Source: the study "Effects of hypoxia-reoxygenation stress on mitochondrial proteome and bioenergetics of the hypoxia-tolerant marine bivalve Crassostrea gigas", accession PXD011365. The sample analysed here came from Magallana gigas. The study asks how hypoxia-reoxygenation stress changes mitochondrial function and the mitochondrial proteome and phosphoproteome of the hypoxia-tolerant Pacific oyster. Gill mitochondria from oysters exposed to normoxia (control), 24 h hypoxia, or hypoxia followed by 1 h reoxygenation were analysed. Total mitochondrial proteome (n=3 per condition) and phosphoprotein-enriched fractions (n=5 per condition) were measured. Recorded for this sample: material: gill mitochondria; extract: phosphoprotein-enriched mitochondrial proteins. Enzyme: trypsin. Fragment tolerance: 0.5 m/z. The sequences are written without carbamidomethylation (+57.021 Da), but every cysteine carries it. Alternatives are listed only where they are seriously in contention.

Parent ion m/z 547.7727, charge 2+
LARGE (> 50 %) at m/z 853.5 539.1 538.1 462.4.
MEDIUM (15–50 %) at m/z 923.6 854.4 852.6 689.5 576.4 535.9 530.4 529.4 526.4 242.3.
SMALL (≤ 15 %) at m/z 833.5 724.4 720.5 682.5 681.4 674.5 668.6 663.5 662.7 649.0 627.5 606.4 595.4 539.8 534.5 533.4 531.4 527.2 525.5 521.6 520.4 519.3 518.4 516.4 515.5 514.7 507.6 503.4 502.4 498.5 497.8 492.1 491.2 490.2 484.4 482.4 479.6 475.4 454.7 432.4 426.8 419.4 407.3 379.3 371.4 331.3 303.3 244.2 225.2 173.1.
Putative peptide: LQEEYTSPK
Estimated probability: 0.99
Modifications: none; Cleavages seen: 7 of 8; Order not fixed by the main ion series: P8-K9
Explained peaks: y7 at 853.5; precursor-H2O++ at 539.1; y7 isotope at 854.4; b2 at 242.3; y6 at 724.4; y2 at 244.2; y8++ at 491.2; y3 at 331.3; y5 at 595.4; y4 at 432.4; b2-NH3 at 225.2; b7-H2O at 833.5; b3 at 371.4